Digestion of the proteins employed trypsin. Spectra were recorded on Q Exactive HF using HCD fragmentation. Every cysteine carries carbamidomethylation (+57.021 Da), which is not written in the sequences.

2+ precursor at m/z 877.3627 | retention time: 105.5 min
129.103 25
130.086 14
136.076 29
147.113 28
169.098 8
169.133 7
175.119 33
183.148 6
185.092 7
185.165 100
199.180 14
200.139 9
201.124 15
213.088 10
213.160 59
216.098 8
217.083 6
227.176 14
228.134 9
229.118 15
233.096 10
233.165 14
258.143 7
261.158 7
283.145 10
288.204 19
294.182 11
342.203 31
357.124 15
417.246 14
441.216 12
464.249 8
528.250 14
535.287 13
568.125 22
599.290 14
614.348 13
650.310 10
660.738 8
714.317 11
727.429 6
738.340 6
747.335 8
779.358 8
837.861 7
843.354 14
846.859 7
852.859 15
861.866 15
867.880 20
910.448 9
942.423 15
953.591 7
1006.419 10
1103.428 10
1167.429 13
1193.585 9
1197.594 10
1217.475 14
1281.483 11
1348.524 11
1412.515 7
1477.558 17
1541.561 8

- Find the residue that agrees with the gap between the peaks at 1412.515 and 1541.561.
  The observed gap, 129.046, agrees with the residue mass of glutamate (E), 129.043.

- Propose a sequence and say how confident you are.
  LVEMN(deam)CYEDASM(ox)FK (high, 98%)

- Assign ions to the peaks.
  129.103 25 y_1-H2O
130.086 14 y_1-NH3
136.076 29 imm. Y
147.113 28 y_1
169.098 8 unassigned
169.133 7 unassigned
175.119 33 unassigned
183.148 6 unassigned
185.092 7 unassigned
185.165 100 a_2
199.180 14 unassigned
200.139 9 unassigned
201.124 15 unassigned
213.088 10 unassigned
213.160 59 b_2
216.098 8 unassigned
217.083 6 unassigned
227.176 14 unassigned
228.134 9 unassigned
229.118 15 unassigned
233.096 10 unassigned
233.165 14 unassigned
258.143 7 unassigned
261.158 7 unassigned
283.145 10 unassigned
288.204 19 unassigned
294.182 11 y_2
342.203 31 b_3
357.124 15 unassigned
417.246 14 unassigned
441.216 12 y_3
464.249 8 y_4-CH4SO
528.250 14 y_4
535.287 13 y_5-CH4SO
568.125 22 unassigned
599.290 14 y_5
614.348 13 unassigned
650.310 10 unassigned
660.738 8 unassigned
714.317 11 y_6
727.429 6 unassigned
738.340 6 unassigned
747.335 8 unassigned
779.358 8 y_7-CH4SO
837.861 7 unassigned
843.354 14 y_7
846.859 7 unassigned
852.859 15 unassigned
861.866 15 unassigned
867.880 20 unassigned
910.448 9 unassigned
942.423 15 y_8-CH4SO
953.591 7 unassigned
1006.419 10 y_8
1103.428 10 unassigned
1167.429 13 unassigned
1193.585 9 unassigned
1197.594 10 unassigned
1217.475 14 y_10-CH4SO
1281.483 11 y_10
1348.524 11 y_11-CH4SO
1412.515 7 y_11
1477.558 17 y_12-CH4SO
1541.561 8 y_12

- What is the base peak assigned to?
  The ion a_2 gives the peak at m/z 185.165; it corresponds to the first 2 residues (LV), charge 1+, minus CO.